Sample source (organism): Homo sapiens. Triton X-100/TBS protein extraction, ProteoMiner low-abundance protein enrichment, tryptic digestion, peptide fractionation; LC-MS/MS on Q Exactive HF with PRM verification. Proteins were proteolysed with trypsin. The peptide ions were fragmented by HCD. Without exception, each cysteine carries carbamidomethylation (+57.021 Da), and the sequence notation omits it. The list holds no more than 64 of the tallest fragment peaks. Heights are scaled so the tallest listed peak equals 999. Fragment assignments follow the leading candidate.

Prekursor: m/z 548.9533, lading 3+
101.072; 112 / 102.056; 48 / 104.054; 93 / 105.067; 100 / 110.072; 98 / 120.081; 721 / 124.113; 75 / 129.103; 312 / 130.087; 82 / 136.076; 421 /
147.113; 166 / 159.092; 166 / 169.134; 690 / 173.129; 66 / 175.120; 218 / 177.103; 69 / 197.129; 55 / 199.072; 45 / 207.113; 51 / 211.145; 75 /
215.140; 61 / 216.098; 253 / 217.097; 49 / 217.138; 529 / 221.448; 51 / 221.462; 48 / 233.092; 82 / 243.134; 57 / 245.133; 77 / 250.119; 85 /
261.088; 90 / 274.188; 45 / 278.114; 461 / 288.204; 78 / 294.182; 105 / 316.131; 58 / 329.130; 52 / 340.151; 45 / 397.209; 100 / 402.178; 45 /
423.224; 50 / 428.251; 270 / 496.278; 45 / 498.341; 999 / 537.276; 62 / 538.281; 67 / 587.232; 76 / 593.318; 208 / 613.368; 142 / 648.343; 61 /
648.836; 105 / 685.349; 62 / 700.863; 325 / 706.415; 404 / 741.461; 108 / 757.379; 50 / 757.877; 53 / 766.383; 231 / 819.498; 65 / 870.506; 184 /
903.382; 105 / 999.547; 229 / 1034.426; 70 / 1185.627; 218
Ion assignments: 175.12 = y1 | 288.20 = y2 | 498.34 = y4 | 613.37 = y5 | 741.46 = y6 | 870.51 = y7 | 999.55 = y8 | 1185.63 = y9 | 593.32 = y9^2+ | 700.86 = y11^2+ | 766.38 = y12^2+ | 245.13 = b2 | 648.34 = y10-18^2+ | 648.84 = y10-17^2+ | 757.38 = y12-18^2+ | 757.88 = y12-17^2+ | 217.14 = a2 | 402.18 = int. SQW | 101.07 = imm(Q) | 102.06 = imm(E) | 104.05 = imm(M) | 159.09 = imm(W)
Proposed peptide: IMSQWEEKDPLLR
Assignment confidence: 99%
Could also be: -
PTMs: none
Monoisotopic mass: 1643.8341 Da
Error: +2.4 ppm
Intensity explained: 42%
Bond coverage: 10 of 12
Species: Homo sapiens
Order taken from the database: S3-Q4, P10-L11